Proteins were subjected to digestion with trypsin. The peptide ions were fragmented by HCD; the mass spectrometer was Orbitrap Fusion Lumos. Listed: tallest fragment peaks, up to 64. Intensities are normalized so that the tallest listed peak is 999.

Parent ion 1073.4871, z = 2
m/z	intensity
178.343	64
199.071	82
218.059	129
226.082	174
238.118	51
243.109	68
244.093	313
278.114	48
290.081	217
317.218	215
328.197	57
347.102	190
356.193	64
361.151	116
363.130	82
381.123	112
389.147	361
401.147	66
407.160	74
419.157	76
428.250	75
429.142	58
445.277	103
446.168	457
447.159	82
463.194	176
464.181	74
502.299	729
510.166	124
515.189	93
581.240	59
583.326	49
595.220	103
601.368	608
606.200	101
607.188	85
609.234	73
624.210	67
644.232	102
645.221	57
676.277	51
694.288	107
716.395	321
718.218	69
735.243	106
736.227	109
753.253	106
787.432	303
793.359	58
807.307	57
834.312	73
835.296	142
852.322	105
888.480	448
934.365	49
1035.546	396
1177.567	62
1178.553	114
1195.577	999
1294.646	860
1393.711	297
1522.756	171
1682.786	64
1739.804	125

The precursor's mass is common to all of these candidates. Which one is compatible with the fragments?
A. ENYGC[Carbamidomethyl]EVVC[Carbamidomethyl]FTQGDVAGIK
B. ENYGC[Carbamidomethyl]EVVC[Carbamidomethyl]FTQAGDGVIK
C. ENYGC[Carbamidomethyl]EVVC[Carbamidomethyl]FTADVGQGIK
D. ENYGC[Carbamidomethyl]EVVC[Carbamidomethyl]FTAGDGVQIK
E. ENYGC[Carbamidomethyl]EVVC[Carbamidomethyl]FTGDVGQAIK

Answer: C, ENYGC[Carbamidomethyl]EVVC[Carbamidomethyl]FTADVGQGIK.

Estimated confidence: 99%
Peak identities:
218.059  int(GC[Carbamidomethyl])
226.082  b2-18
243.109  int(GQG)
244.093  b2
278.114  int(NY)
290.081  int(C[Carbamidomethyl]E)
317.218  y3
347.102  int(GC[Carbamidomethyl]E)
356.193  int(GQGI)
381.123  int(YGC[Carbamidomethyl])
389.147  b3-18
407.160  b3
428.250  y4-17
445.277  y4
446.168  b4-18
464.181  b4
502.299  y5
510.166  int(YGC[Carbamidomethyl]E)
601.368  y6
606.200  b5-18
607.188  b5-17
624.210  b5
716.395  y7
735.243  b6-18
736.227  b6-17
753.253  b6
787.432  y8
834.312  b7-18
835.296  b7-17
852.322  b7
888.480  y9
934.365  b8-17
1035.546  y10
1177.567  y11-18
1178.553  y11-17
1195.577  y11
1294.646  y12
1393.711  y13
1522.756  y14
1682.786  y15
1739.804  y16